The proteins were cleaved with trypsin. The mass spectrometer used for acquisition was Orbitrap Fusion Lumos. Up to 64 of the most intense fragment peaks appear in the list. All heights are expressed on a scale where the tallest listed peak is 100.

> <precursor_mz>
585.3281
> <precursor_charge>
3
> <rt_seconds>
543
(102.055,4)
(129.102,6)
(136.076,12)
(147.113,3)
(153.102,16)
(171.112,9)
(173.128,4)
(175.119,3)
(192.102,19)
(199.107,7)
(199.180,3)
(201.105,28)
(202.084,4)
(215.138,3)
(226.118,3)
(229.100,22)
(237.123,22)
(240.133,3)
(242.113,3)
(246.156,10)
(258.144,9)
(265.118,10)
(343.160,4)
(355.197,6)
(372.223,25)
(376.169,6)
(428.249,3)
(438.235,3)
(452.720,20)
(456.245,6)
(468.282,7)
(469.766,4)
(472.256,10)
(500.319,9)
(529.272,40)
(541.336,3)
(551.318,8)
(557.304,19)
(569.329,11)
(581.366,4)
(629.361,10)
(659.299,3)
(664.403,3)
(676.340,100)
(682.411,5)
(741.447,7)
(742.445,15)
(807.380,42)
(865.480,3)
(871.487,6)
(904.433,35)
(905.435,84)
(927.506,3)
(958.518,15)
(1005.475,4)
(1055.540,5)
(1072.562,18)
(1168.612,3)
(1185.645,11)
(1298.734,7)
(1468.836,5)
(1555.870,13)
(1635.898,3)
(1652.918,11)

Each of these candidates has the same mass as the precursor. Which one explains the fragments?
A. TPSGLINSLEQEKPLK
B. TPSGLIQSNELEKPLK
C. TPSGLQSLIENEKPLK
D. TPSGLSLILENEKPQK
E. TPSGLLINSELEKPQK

E - TPSGLLINSELEKPQK. Number of matched b and y ions: 12 for A, 10 for B, 8 for C, 11 for D and 18 for E.

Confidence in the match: 0.99
Identified fragments: 372.223 [y3]; 1072.562 [y9]; 742.445 [y6]; 958.518 [y8]; 1555.870 [y14]; 569.329 [b6]; 1652.918 [y15]; 1185.645 [y10]; 629.361 [y5]; 258.144 [a3]; 171.112 [a2]; 500.319 [y4]; 551.318 [b6-18]; 199.107 [b2]; 468.282 [LEKP internal]; 1298.734 [y11]; 871.487 [y7]; 355.197 [y3-17]; 456.245 [b5]; 129.102 [y1-18]; 1055.540 [y9-17]; 682.411 [b7]; 1468.836 [y13]; 581.366 [PSGLLI internal]; 343.160 [b4]; 102.055 [Imm-E]; 1635.898 [y15-17]; 147.113 [y1]; 438.235 [b5-18]; 664.403 [b7-18]; 541.336 [a6]; 1168.612 [y10-17]; 865.480 [b9-18]; 242.113 [PSG internal]; 428.249 [a5]
Probable second peptide in the scan: YTPMFGPEAR, 2+, precursor 584.78. Ions: 175.119 [y1]; 246.156 [y2]; 265.118 [b2]; 529.272 [y5]; 676.340 [y6]; 807.380 [y7]; 904.433 [y8]; 1005.475 [y9]